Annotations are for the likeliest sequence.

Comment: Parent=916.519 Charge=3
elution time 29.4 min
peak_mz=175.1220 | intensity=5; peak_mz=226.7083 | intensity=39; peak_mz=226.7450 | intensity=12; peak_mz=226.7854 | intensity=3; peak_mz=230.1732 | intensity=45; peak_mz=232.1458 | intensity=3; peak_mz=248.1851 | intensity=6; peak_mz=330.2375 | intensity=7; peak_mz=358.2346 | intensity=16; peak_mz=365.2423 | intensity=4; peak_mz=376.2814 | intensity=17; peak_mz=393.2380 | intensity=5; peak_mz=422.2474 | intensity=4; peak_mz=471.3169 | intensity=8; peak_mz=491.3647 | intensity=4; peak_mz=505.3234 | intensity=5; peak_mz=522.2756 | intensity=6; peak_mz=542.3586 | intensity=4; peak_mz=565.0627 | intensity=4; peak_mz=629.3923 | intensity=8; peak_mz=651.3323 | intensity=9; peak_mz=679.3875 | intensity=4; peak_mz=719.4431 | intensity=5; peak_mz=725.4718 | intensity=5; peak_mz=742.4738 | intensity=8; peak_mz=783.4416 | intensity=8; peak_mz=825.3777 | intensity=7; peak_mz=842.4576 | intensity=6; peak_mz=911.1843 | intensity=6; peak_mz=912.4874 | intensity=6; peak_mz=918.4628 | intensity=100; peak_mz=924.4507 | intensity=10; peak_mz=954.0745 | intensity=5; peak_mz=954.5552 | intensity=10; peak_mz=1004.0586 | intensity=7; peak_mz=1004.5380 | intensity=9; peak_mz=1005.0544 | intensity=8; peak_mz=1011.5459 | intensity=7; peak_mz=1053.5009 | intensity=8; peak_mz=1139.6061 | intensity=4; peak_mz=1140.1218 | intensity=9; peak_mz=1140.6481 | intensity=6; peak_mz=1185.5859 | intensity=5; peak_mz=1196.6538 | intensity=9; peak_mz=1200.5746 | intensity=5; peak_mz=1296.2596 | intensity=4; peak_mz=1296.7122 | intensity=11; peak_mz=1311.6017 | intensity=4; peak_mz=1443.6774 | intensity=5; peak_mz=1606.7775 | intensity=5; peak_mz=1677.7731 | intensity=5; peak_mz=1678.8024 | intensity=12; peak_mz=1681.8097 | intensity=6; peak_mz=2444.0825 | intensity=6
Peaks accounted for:
mz,ion
376.2814,y1 +K[TMT6plex]
505.3234,y2 +E
679.3875,y4 +SS
842.4576,y5 +Y
358.2346,b1 +[TMT6plex]-Q
471.3169,b2 +L
542.3586,b3 +A
629.3923,b4 +S
742.4738,b5 +L
330.2375,a1
230.1732,cleaved tag
Call: [TMT6plex]-QLASLPGVVSVRPEQDYSSEK[TMT6plex]
P(correct): 0.99
PTMs: a TMT 6/10/11-plex tag on the N-terminus and a TMT 6/10/11-plex tag on K21
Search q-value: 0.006
Observed mass: 2746.535 Da
Stretches of unproven order: P6-D16

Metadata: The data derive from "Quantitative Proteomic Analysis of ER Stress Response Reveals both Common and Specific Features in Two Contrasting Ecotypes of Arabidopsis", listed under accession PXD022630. The sample is from Arabidopsis thaliana. The study compares the proteome response to endoplasmic reticulum stress, induced by tunicamycin, in seedlings of two Arabidopsis ecotypes (Col and Ler) differing in stress sensitivity, with a bzip28 bzip60 double mutant in the Col background as a further control. Untreated and treated seedlings were analysed in three biological replicates using TMT isobaric labelling, so each run holds a mix of conditions. Sample conditions: material: whole seedlings. The peptides come from proteins digested with trypsin. The instrument in this experiment was Q Exactive; ions were fragmented by HCD.